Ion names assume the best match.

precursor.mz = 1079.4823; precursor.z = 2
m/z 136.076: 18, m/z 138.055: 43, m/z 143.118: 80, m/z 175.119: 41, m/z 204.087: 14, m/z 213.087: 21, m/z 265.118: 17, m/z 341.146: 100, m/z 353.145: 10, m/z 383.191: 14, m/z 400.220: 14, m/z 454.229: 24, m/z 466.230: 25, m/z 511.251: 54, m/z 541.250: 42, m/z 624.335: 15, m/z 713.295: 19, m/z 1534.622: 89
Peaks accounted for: y1 +R (175.12) | y4 +NHD (541.25) | y6 +GD (713.30) | y13 (1534.62) | b3 +[+57.0215]-LPD (383.19) | b4 +Q (511.25) | b5 +L (624.34) | a1 (143.12) | int PD (213.09) | int PDQ (341.15) | int PDQL (454.23)
What it could be:
- [+57.0215]-LPDQLPMTEFSEGDNHDR (long shot)
Precursor neutral mass: 2156.950 Da

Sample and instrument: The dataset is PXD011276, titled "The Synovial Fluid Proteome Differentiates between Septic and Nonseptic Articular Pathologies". The sample was obtained from Equus caballus. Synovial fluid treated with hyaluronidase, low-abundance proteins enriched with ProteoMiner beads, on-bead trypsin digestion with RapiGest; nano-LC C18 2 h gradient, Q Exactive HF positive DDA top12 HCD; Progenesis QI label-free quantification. Sample conditions: material: synovial fluid; health: healthy; collection: post mortem, abattoir; extract: ProteoMiner low-abundance protein enrichment, on-bead tryptic digest. Peptides were produced with trypsin as the protease.